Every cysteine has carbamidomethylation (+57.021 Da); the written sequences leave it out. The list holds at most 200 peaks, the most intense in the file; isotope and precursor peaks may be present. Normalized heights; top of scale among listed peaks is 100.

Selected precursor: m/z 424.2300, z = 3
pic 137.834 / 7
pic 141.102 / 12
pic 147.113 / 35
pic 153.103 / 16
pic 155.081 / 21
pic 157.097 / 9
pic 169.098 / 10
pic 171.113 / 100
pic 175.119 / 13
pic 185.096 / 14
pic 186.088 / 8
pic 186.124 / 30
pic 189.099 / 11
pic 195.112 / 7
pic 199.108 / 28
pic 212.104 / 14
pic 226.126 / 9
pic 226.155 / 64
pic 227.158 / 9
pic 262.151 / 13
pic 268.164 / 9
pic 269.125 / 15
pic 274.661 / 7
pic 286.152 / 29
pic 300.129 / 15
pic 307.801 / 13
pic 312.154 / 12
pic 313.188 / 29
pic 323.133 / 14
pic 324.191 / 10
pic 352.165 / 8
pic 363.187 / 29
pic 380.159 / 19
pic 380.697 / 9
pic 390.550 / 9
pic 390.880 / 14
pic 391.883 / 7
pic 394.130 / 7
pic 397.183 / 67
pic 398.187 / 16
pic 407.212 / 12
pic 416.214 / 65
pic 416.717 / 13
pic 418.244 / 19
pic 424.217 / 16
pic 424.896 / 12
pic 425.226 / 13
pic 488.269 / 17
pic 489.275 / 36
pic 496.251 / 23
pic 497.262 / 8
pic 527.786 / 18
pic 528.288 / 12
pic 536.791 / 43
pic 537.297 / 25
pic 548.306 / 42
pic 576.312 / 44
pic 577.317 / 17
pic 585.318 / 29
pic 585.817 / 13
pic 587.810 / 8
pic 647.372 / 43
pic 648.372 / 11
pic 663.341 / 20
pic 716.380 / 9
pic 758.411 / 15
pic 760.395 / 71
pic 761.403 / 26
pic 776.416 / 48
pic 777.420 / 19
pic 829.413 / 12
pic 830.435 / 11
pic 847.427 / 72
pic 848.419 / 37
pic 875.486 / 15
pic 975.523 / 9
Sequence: TPPKSPSSAK[Formyl]SR - 80% / TPPKSPSSAKS[Formyl]R - 10%
Same sequence; the site is what is uncertain.
Protein's organism: Homo sapiens
Matched peaks, taking the likeliest candidate:
171.113,a2
175.119,y1
199.108,b2
262.151,y2
268.164,a3
313.188,int. PKS
380.697,y7++
390.550,y11+++
418.244,y3
488.269,y9++
489.275,y4
527.786,y10-H2O++
528.288,y10-H2O++ 13C
536.791,y10++
537.297,y10++ 13C
576.312,y5
577.317,y5 13C
585.318,y11++
585.817,y11++ 13C
663.341,y6
760.395,y7
761.403,y7 13C
829.413,y8-H2O
847.427,y8
975.523,y9

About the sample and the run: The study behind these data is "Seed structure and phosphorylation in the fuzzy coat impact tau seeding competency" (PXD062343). The sample was prepared from Homo sapiens. Experimental condition: treatment: GSK3 beta kinase. Peptides were generated by digestion with trypsin. Data were collected with HCD fragmentation on Orbitrap Exploris 480.